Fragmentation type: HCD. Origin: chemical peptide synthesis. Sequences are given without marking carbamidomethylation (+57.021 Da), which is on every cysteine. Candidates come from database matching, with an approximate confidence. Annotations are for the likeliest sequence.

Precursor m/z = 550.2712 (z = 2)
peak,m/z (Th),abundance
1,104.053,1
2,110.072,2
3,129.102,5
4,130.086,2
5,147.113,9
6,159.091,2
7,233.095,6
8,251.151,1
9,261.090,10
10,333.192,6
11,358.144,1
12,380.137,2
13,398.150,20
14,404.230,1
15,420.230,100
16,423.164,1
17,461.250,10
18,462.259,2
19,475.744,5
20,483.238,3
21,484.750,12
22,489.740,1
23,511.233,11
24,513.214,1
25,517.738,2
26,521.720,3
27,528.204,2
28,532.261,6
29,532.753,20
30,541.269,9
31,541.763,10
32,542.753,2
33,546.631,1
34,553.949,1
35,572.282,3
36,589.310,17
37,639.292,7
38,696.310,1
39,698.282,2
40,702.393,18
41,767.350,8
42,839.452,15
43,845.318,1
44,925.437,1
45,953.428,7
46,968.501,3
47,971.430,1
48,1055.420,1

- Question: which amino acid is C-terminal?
  Lysine (K).

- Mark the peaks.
  420.230 is y7^2, 398.150 is b3, 702.393 is y6, 589.310 is y5, 839.452 is y7, 484.750 is y8^2, 511.233 is b4, 461.250 is y4, 541.763 is prec-17^2, 261.090 is b2, 147.113 is y1, 541.269 is prec-18^2, 767.350 is b7, 953.428 is b8, 639.292 is b5, 333.192 is y2, 233.095 is a2, 129.102 is y1-18, 475.744 is y8-18^2, 968.501 is y8, 572.282 is y5-17, 483.238 is a4, 110.072 is imm H, 130.086 is y1-17, 380.137 is b3-18, 159.091 is imm W, 251.151 is internal HI, 925.437 is a8, 696.310 is b6, 104.053 is imm M, 404.230 is y3

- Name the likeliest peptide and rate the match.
  #1 MEHIQGAWK	0.99

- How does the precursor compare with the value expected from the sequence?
  The calculated m/z is 550.2713, so the error is -0.2 ppm.

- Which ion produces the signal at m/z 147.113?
  The ion observed at m/z 147.113 is y1. It represents the last residue (K), charge 1+.

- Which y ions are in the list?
  y1, y2, y3, y4, y5, y6, y7 and y8.

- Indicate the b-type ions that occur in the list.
  b2, b3, b4, b5, b6, b7 and b8.